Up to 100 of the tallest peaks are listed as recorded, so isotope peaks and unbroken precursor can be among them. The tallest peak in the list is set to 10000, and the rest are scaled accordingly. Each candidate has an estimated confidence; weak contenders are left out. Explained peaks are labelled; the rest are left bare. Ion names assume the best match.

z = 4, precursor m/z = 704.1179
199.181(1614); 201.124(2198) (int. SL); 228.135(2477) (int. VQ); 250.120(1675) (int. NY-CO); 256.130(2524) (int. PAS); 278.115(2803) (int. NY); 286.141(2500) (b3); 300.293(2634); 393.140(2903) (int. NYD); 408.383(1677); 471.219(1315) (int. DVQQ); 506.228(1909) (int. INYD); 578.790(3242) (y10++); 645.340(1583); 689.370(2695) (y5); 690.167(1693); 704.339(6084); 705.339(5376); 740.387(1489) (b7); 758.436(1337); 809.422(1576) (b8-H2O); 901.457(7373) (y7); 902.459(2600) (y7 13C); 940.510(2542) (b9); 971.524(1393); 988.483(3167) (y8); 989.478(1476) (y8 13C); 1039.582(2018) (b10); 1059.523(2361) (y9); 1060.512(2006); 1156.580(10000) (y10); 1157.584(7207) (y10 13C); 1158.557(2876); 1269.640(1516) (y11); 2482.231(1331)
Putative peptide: GIDVQQVSLVINYDLPASPDTYIHR - fairly high, 90%
Modified residues: none; Chemical formula: C126H197N33O40; Monoisotopic mass: 2812.4396 Da; Error: +1.0 ppm; Intensity explained: 70%; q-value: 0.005

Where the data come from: Sample: Plasmodium falciparum 3D7. Experimental condition: strain: 3D7. Peptides were generated by digestion with trypsin. The instrument in this experiment was Q Exactive HF-X; ions were fragmented by HCD.